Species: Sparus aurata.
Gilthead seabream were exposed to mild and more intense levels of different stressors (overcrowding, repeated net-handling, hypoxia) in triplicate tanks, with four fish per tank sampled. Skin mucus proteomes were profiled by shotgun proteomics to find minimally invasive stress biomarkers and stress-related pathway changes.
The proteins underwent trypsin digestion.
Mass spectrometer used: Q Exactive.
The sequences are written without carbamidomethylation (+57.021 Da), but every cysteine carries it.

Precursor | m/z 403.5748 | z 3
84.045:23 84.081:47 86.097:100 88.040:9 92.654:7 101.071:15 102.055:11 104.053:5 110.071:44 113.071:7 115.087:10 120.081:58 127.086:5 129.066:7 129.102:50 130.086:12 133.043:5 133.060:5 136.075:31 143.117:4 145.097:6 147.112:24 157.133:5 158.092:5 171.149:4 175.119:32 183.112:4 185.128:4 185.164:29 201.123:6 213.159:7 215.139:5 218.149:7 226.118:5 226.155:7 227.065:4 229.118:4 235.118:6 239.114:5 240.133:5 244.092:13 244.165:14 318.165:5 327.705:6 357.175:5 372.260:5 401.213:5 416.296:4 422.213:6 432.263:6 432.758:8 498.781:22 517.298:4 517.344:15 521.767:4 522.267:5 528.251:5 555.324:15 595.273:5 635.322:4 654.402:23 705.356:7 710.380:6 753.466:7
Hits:
1. VLDQVHTIKR, secure
Modified residues: none
Molecular formula: C53H93N17O15
Calculated mass: 1207.7037 Da
Precursor error: -0.9 ppm
Intensity explained: 49%
Backbone bonds with an ion: 6 of 9
From protein: Plakophilin 1 (PKP1, A0A671YI06)
Protein positions: 36-45
Taxon: Sparus aurata
Observed mass: 1207.703 Da
Residues the ladder does not order: V1-L2, D3-Q4, I8-K9
Peak assignments:
- 84.045: immonium Q-NH3
- 84.081: immonium K-NH3
- 86.097: immonium L/I
- 88.040: immonium D
- 101.071: immonium Q
- 110.071: immonium H
- 158.092: y1-NH3
- 175.119: y1
- 185.164: a2
- 213.159: b2
- 327.705: y5 2+
- 357.175: LDQ internal
- 416.296: y3
- 432.263: y7-H2O 2+
- 432.758: y7-NH3 2+
- 498.781: y8 2+
- 517.344: y4
- 654.402: y5
- 753.466: y6